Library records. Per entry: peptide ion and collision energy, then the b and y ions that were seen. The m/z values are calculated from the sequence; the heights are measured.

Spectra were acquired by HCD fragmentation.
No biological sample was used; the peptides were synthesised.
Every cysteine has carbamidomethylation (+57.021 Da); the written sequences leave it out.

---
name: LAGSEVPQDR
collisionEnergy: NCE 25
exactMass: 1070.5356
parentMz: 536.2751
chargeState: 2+
mass_to_charge: [175.119, 185.128, 242.150, 290.146, 329.182, 415.704, 418.204, 444.215, 458.225, 479.733, 515.257, 557.293, 614.326, 743.368, 830.400, 887.422, 958.459]
y: [3, 39, 9, 1, 6, 1, 1, 10, 9, 6, 100, 14, 27, 20, 12, 85, 19]
ion: ["y_1+", "b_2+", "b_3+", "y_2+", "b_4+", "y_7++", "y_3+", "y_8++", "b_5+", "y_9++", "y_4+", "b_6+", "y_5+", "y_6+", "y_7+", "y_8+", "y_9+"]

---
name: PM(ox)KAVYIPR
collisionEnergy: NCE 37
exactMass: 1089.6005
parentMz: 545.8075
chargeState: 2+
mass_to_charge: [175.119, 245.095, 272.172, 373.190, 385.256, 423.763, 444.228, 497.281, 548.319, 647.388, 718.425, 846.520, 993.555]
y: [47, 26, 26, 4, 7, 7, 9, 6, 46, 54, 100, 83, 3]
ion: ["y_1+", "b_2+", "y_2+", "b_3+", "y_3+", "y_7++", "b_4+", "y_8++", "y_4+", "y_5+", "y_6+", "y_7+", "y_8+"]

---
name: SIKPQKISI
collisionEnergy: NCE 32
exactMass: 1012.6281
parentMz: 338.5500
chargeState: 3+
mass_to_charge: [132.102, 201.123, 219.134, 277.668, 329.218, 332.218, 341.716, 343.216, 407.263, 426.271, 460.313, 554.330, 588.372, 682.425, 685.424, 813.519]
y: [40, 26, 48, 3, 9, 3, 7, 54, 74, 1, 51, 46, 16, 20, 100, 3]
ion: ["y_1+", "b_2+", "y_2+", "b_5++", "b_3+", "y_3+", "b_6++", "y_6++", "y_7++", "b_4+", "y_4+", "b_5+", "y_5+", "b_6+", "y_6+", "y_7+"]

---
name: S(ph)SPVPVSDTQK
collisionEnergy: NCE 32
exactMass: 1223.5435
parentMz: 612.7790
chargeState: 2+
mass_to_charge: [147.113, 352.090, 376.219, 387.703, 485.764, 491.246, 578.278, 677.346, 774.399, 873.468, 970.520]
y: [2, 2, 5, 14, 2, 2, 11, 4, 100, 31, 5]
ion: ["y_1+", "b_3+", "y_3+", "y_7++", "y_9++", "y_4+", "y_5+", "y_6+", "y_7+", "y_8+", "y_9+"]

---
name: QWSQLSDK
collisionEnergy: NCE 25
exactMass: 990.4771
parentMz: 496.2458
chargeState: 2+
mass_to_charge: [147.113, 262.140, 295.661, 315.145, 339.177, 349.172, 402.177, 432.217, 462.256, 590.314, 643.320, 677.346]
y: [43, 18, 1, 11, 12, 65, 9, 4, 61, 21, 2, 100]
ion: ["y_1+", "y_2+", "y_5++", "b_2+", "y_6++", "y_3+", "b_3+", "y_7++", "y_4+", "y_5+", "b_5+", "y_6+"]

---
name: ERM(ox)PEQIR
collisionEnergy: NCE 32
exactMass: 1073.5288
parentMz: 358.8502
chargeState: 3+
mass_to_charge: [175.119, 217.097, 286.151, 288.203, 321.682, 416.262, 433.186, 545.304, 642.357]
y: [68, 12, 45, 54, 6, 100, 54, 20, 20]
ion: ["y_1+", "b_3++", "b_2+", "y_2+", "y_5++", "y_3+", "b_3+", "y_4+", "y_5+"]

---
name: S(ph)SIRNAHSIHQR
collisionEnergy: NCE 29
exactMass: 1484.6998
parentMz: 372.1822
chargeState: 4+
mass_to_charge: [175.119, 220.622, 259.809, 277.164, 283.488, 303.178, 320.680, 373.536, 389.209, 411.230, 424.728, 440.236, 481.749, 553.320, 559.800, 640.353]
y: [21, 42, 16, 7, 7, 64, 25, 21, 37, 53, 5, 100, 4, 25, 4, 53]
ion: ["y_1+", "y_3++", "y_6+++", "y_4++", "y_7+++", "y_2+", "y_5++", "y_9+++", "y_6++", "y_10+++", "y_7++", "y_3+", "y_8++", "y_4+", "y_9++", "y_5+"]